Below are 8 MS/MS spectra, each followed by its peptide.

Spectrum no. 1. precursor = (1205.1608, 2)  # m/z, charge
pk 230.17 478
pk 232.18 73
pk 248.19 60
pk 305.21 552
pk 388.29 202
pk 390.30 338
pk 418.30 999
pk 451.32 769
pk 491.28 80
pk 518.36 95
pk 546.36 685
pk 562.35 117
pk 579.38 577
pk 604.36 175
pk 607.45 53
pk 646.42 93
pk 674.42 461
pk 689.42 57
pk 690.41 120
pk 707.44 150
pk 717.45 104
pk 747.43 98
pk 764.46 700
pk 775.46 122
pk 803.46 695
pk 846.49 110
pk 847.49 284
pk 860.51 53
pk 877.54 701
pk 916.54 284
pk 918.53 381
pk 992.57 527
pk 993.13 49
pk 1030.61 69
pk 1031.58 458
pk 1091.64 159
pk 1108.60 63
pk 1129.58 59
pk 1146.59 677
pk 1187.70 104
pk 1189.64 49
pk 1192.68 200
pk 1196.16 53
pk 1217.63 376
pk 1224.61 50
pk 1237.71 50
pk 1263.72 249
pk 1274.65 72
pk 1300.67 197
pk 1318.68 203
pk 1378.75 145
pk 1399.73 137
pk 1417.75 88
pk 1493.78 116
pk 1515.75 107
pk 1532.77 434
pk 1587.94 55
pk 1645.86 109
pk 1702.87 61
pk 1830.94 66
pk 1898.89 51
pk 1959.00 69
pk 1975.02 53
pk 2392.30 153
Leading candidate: (tmtpro)-LQQELDDATVDLGQQK(tmtpro)
Confidence: 0.99
Other candidates: none
Precursor mass error: +1.1 ppm | Intensity explained: 78% | Cleavages seen: 15 of 15
Assignments: tag ion = 305.21, a1 = 390.30, b1 = 418.30, y1 = 451.32, a2 = 518.36, b2 = 546.36, y2-NH3 = 562.35, y2 = 579.38, a3 = 646.42, b3 = 674.42, y3-H2O = 689.42, y3-NH3 = 690.41, y3 = 707.44, y4-NH3 = 747.43, y4 = 764.46, a4 = 775.46, b4 = 803.46, y5-NH3 = 860.51, y5 = 877.54, b5 = 916.54, y6 = 992.57, y7 = 1091.64, b7-NH3 = 1129.58, b7 = 1146.59, a8 = 1189.64, y8 = 1192.68, precursor-H2O^2+ = 1196.16, b8 = 1217.63, y9 = 1263.72, b9-H2O = 1300.67, b9 = 1318.68, y10 = 1378.75, b10-H2O = 1399.73, b10 = 1417.75, y11 = 1493.78, b11-NH3 = 1515.75, b11 = 1532.77, b12 = 1645.86, b13 = 1702.87, b14 = 1830.94, b15 = 1959.00

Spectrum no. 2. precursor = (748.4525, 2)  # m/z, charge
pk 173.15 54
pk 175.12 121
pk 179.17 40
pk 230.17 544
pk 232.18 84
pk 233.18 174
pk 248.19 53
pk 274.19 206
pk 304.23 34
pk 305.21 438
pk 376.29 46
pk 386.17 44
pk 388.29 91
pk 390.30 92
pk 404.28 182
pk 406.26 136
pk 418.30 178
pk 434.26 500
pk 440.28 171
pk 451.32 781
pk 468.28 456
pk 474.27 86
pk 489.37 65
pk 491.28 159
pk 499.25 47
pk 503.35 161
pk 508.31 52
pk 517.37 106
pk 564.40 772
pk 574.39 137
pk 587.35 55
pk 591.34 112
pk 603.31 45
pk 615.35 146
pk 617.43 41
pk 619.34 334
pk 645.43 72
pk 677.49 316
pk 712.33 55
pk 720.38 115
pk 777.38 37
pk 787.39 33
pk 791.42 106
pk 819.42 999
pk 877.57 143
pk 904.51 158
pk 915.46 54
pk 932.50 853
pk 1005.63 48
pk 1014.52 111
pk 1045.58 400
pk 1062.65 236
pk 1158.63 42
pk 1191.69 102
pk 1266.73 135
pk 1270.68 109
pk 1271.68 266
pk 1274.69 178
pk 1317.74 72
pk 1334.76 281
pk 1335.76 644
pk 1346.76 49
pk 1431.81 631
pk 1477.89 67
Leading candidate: (tmtpro)-EGQEAILK(tmtpro)
Confidence: 0.99
Other candidates: none
Precursor mass error: +0.1 ppm | Intensity explained: 50% | Cleavages seen: 6 of 7
Assignments: tag ion = 305.21, internal-GQEA = 386.17, a1 = 406.26, b1 = 434.26, y1 = 451.32, b2 = 491.28, y2 = 564.40, a3 = 591.34, b3 = 619.34, y3 = 677.49, a5 = 791.42, b5 = 819.42, y5 = 877.57, a6 = 904.51, b6 = 932.50, y6 = 1005.63, b7 = 1045.58, y7 = 1062.65

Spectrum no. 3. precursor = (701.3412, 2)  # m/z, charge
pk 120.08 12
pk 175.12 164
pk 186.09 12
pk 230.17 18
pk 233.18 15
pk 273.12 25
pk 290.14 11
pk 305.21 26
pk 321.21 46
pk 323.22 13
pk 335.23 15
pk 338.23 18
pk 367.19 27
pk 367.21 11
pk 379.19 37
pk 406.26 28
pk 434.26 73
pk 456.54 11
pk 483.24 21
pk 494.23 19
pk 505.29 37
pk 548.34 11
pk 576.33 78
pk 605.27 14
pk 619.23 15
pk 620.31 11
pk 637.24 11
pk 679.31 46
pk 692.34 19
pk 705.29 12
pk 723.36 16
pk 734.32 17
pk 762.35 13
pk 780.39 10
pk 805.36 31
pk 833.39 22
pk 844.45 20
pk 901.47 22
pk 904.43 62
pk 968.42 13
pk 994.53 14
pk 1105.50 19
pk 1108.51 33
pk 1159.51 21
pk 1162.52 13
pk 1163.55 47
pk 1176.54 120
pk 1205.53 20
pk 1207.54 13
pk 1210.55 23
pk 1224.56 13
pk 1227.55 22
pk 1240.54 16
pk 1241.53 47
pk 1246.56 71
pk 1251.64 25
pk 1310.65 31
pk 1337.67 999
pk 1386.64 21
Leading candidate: (tmtpro)-EAAM(ox)GQGFDR
Confidence: 0.99
Other candidates: none
Precursor mass error: -0.0 ppm | Intensity explained: 28% | Cleavages seen: 8 of 9
Assignments: immonium F = 120.08, y1 = 175.12, y2-NH3 = 273.12, y2 = 290.14, tag ion = 305.21, a1 = 406.26, b1 = 434.26, y4 = 494.23, b2 = 505.29, a3 = 548.34, b3 = 576.33, y5-NH3 = 605.27, y6 = 679.31, precursor-H2O^2+ = 692.34, b4 = 723.36, y7-CH4SO = 762.35, b5 = 780.39, y8-CH4SO = 833.39, b6-CH4SO = 844.45, b7-CH4SO = 901.47, y9-CH4SO = 904.43, y9 = 968.42

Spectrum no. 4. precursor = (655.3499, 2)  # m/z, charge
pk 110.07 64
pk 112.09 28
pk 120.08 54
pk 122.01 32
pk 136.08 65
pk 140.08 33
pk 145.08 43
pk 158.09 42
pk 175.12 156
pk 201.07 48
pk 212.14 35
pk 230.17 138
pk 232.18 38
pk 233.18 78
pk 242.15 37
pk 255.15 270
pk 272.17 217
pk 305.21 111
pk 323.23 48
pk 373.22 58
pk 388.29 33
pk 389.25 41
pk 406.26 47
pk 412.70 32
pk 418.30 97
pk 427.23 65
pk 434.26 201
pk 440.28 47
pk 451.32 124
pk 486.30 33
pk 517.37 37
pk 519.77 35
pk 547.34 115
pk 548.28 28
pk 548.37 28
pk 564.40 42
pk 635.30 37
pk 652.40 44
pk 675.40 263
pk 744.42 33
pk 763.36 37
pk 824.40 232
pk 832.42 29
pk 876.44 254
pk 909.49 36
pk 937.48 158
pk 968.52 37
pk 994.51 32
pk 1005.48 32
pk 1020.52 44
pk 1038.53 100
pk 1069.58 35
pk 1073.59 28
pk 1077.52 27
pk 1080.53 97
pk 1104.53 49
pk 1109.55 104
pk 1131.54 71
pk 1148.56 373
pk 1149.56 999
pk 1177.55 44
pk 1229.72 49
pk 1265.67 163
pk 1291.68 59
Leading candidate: [+304.2071]-ELQC[+45.9877]LTPR
Confidence: 0.90
Other candidates: none
Assignments: immonium R-NH3 = 112.09, y1-NH3 = 158.09, y1 = 175.12, y2-NH3 = 255.15, y2 = 272.17, tag ion = 305.21, y3 = 373.22, a1 = 406.26, b1 = 434.26, y4 = 486.30, b2 = 547.34, y5 = 635.30, b3 = 675.40, y6 = 763.36, b4 = 824.40, y7 = 876.44, a5 = 909.49, b5 = 937.48, b6-H2O = 1020.52, b6 = 1038.53

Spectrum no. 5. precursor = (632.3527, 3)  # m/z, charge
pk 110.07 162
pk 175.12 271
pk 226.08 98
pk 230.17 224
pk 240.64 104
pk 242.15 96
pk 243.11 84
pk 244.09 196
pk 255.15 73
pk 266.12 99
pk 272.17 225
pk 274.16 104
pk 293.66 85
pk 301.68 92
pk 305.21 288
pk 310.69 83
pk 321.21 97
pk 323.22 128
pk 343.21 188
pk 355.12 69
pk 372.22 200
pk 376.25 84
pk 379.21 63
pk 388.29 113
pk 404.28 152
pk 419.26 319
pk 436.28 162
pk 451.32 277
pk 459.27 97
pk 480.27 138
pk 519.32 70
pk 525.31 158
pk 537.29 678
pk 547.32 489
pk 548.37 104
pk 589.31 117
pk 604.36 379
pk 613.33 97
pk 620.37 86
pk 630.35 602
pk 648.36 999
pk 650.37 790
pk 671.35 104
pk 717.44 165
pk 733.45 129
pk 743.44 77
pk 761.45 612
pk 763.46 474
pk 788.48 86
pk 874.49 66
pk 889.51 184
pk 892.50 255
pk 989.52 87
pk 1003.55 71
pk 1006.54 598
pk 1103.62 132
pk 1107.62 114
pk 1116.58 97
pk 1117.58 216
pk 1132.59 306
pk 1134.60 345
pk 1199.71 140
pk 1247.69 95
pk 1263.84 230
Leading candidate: (tmtpro)-NQTLQNEILGHAPR
Confidence: 0.99
Other candidates: none
Precursor mass error: +0.9 ppm | Intensity explained: 71% | Cleavages seen: 13 of 13
Assignments: immonium H = 110.07, y1 = 175.12, internal-NE-H2O = 226.08, y4^2+ = 240.64, internal-LQ = 242.15, internal-QN = 243.11, internal-NE = 244.09, y2-NH3 = 255.15, internal-GHA = 266.12, y2 = 272.17, tag ion = 305.21, y3 = 343.21, internal-LGHA = 379.21, b1 = 419.26, y4 = 480.27, a2 = 519.32, y5 = 537.29, b2 = 547.32, a3 = 620.37, b3-H2O = 630.35, b3 = 648.36, y6 = 650.37, a4 = 733.45, b4-H2O = 743.44, b4 = 761.45, y7 = 763.46, y8-H2O = 874.49, b5 = 889.51, y8 = 892.50, y9-NH3 = 989.52, b6 = 1003.55, y9 = 1006.54, y10-NH3 = 1117.58, b7 = 1132.59, y10 = 1134.60, y11 = 1247.69

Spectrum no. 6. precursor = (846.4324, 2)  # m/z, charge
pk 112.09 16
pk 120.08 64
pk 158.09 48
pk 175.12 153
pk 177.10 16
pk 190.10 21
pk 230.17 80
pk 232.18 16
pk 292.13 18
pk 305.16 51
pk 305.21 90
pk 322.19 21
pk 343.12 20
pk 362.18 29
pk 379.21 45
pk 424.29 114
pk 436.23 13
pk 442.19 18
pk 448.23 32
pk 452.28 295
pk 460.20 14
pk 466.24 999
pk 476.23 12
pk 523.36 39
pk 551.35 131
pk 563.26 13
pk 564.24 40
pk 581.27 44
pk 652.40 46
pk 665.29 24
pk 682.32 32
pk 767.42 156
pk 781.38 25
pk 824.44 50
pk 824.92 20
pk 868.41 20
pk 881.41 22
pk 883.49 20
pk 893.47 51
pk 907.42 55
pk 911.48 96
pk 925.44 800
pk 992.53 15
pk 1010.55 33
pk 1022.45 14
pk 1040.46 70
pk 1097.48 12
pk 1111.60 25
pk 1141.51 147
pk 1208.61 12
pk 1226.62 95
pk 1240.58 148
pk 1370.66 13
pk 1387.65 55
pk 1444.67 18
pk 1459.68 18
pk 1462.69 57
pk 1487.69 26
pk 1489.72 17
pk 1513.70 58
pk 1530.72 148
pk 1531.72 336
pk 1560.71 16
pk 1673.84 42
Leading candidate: (tmtpro)-FVTDGSVTDSGFR
Confidence: 0.99
Other candidates: none
Precursor mass error: +0.9 ppm | Intensity explained: 80% | Cleavages seen: 12 of 12
Assignments: immonium R-NH3 = 112.09, immonium F = 120.08, y1-NH3 = 158.09, y1 = 175.12, internal-SGF = 292.13, y2-NH3 = 305.16, tag ion = 305.21, y2 = 322.19, y3-NH3 = 362.18, y3 = 379.21, a1 = 424.29, y4-H2O = 448.23, b1 = 452.28, y4 = 466.24, a2 = 523.36, b2 = 551.35, y5-H2O = 563.26, y5-NH3 = 564.24, y5 = 581.27, b3 = 652.40, y6-NH3 = 665.29, y6 = 682.32, b4 = 767.42, y7 = 781.38, b5 = 824.44, y8 = 868.41, a6 = 883.49, b6-H2O = 893.47, y9-H2O = 907.42, b6 = 911.48, y9 = 925.44, b7-H2O = 992.53, b7 = 1010.55, y10-H2O = 1022.45, y10 = 1040.46, b8 = 1111.60, y11 = 1141.51, b9-H2O = 1208.61, b9 = 1226.62, y12 = 1240.58, b11 = 1370.66

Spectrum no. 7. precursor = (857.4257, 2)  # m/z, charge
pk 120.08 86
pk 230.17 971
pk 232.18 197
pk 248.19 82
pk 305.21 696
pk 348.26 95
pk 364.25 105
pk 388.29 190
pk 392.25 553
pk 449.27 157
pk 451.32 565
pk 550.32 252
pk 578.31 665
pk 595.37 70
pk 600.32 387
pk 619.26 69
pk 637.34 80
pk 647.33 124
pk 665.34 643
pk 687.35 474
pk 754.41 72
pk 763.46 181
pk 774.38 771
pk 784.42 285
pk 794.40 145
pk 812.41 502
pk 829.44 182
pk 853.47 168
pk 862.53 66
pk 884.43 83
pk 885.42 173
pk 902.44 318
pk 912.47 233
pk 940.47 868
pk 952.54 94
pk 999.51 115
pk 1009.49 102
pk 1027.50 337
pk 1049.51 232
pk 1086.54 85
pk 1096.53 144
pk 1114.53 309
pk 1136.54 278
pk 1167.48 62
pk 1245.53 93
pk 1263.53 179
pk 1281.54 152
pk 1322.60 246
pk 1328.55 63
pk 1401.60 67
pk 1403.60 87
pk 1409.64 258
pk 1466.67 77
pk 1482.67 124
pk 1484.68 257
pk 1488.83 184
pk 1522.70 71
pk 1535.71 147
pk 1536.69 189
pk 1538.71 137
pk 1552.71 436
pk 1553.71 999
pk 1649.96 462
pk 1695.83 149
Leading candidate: [+304.2071]-SGESFQSSC[+45.9877]K[+304.2071]
Confidence: 0.90
Other candidates: none
Assignments: immonium F = 120.08, tag ion = 305.21, a1 = 364.25, b1 = 392.25, b2 = 449.27, y1 = 451.32, a3 = 550.32, b3 = 578.31, y2 = 600.32, a4 = 637.34, b4-H2O = 647.33, b4 = 665.34, y3 = 687.35, y4 = 774.38, a5 = 784.42, b5-H2O = 794.40, b5 = 812.41, y5-H2O = 884.43, y5-NH3 = 885.42, y5 = 902.44, a6 = 912.47, b6 = 940.47, a7 = 999.51, b7-H2O = 1009.49, b7 = 1027.50, y6 = 1049.51, a8 = 1086.54, b8-H2O = 1096.53, b8 = 1114.53, y7 = 1136.54, b9-H2O = 1245.53, b9 = 1263.53, y9 = 1322.60

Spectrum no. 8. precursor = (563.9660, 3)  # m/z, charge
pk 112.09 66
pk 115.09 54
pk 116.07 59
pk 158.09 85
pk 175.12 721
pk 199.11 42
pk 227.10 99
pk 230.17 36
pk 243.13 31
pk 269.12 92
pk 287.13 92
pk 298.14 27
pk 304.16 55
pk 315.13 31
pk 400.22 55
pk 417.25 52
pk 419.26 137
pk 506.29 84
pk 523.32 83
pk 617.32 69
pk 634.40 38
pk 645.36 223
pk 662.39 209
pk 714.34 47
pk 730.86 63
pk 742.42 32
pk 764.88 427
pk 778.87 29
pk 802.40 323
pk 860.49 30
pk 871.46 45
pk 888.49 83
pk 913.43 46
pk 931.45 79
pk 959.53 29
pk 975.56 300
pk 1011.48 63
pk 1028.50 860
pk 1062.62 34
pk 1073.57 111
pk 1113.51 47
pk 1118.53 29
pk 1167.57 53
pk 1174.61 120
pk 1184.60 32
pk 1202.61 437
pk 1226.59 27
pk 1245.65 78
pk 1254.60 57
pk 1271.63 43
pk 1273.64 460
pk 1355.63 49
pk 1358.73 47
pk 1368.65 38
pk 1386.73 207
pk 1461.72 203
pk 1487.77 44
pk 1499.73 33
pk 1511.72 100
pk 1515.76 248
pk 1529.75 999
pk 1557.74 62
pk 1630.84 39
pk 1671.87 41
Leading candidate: (tmtpro)-NSRPEANEALER
Confidence: 0.99
Other candidates: none
Precursor mass error: -0.3 ppm | Intensity explained: 63% | Cleavages seen: 11 of 11
Assignments: immonium R-NH3 = 112.09, y1-NH3 = 158.09, y1 = 175.12, internal-PE-CO = 199.11, internal-PE = 227.10, internal-LE = 243.13, y2-NH3 = 287.13, internal-PEA = 298.14, y2 = 304.16, internal-EAN = 315.13, y3-NH3 = 400.22, y3 = 417.25, b1 = 419.26, b2 = 506.29, y5 = 617.32, a3 = 634.40, b3-NH3 = 645.36, b3 = 662.39, y6-NH3 = 714.34, b4-NH3 = 742.42, y7 = 802.40, a5 = 860.49, b5-NH3 = 871.46, b5 = 888.49, y8-H2O = 913.43, y8 = 931.45, b6 = 959.53, y9-NH3 = 1011.48, y9 = 1028.50, b7 = 1073.57, y10-NH3 = 1167.57, a8 = 1174.61, y10 = 1184.60, b8 = 1202.61, a9 = 1245.65, y11-NH3 = 1254.60, y11 = 1271.63, b9 = 1273.64, a10 = 1358.73, b10 = 1386.73

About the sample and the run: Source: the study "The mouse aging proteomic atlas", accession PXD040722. Sample organism: Mus musculus. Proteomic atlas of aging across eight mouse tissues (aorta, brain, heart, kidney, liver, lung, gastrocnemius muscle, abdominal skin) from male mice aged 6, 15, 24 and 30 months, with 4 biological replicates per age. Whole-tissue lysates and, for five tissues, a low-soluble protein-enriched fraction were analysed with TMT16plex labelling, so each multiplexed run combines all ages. The proteins had been digested by trypsin. What were the spectra measured on? Orbitrap Fusion Lumos.